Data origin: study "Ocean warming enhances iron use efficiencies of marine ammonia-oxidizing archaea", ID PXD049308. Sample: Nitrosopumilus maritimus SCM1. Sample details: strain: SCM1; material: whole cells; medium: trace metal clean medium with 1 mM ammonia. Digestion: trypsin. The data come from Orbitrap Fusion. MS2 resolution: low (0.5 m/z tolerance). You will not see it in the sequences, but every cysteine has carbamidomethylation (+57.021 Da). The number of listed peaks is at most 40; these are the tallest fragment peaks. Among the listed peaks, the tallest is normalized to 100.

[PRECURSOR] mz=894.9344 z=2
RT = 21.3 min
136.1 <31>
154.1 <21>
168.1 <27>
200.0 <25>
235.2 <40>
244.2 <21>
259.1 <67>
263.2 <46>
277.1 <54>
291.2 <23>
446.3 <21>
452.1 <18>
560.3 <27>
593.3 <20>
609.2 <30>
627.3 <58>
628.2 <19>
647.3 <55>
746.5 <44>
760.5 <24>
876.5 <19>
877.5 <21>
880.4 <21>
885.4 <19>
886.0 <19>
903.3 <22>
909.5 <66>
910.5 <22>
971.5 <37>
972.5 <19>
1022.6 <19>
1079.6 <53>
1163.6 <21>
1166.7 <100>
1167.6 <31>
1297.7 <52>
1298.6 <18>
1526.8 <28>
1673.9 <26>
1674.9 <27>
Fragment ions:
446.3,y4
560.3,y5
647.3,y6
746.5,y7
909.5,y8
1022.6,y9
1079.6,y10
1166.7,y11
1297.7,y12
1526.8,y15
263.2,b2
880.4,b9
235.2,a2
886.0,precursor-H2O^2+
136.1,immonium Y
910.5,y8 isotope
1167.6,y11 isotope
1298.6,y12 isotope
Possible identities:
1. VYAGTMSGLYVSNNQGK 0.99
PTMs: none
Chemical formula: C77H121N21O26S
Precursor mass error: +1.7 ppm
Backbone bonds with an ion: 10 of 16
From protein: Glycosyl hydrolase BNR repeat-containing protein (Nmar_1660, A9A1P1)
Location: 192-208
Protein's organism: Nitrosopumilus maritimus